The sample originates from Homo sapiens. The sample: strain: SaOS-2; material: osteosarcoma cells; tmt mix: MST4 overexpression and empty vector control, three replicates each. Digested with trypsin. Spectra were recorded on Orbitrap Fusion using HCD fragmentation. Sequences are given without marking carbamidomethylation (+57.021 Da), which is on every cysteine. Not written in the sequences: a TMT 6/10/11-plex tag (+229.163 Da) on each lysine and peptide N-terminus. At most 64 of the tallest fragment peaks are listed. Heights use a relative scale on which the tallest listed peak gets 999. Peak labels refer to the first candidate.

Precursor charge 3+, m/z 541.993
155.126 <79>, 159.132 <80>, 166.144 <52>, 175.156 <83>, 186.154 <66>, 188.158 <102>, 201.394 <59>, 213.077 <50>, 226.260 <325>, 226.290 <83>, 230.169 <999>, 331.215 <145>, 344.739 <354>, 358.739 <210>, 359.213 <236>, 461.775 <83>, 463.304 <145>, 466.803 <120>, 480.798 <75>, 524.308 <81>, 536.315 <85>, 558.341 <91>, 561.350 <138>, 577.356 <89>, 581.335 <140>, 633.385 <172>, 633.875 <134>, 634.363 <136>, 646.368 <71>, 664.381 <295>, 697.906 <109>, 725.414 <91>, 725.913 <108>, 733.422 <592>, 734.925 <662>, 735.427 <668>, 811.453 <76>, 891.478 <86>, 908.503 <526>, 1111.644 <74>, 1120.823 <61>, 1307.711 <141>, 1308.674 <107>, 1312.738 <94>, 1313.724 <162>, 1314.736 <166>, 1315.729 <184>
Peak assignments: {"463.30": "y2", "577.36": "y3", "664.38": "y4", "811.45": "y5", "908.50": "y6", "633.39": "y7^2", "359.21": "b1", "358.74": "b2^2", "480.80": "b4^2", "524.31": "b5^2", "581.34": "b6^2", "646.37": "y4-H2O", "891.48": "y6-NH3", "331.22": "a1", "536.32": "prec-NH3^3", "230.17": "tag ion"}
Putative IDs:
1) EKPFSNSK, 99%
Mods: only the fixed ones
Elemental formula: C65[13C]12H125N14[15N]3O20
From protein: Nuclear autoantigen Sp-100 (SP100, P23497)
Location: 299-306
Organism: Homo sapiens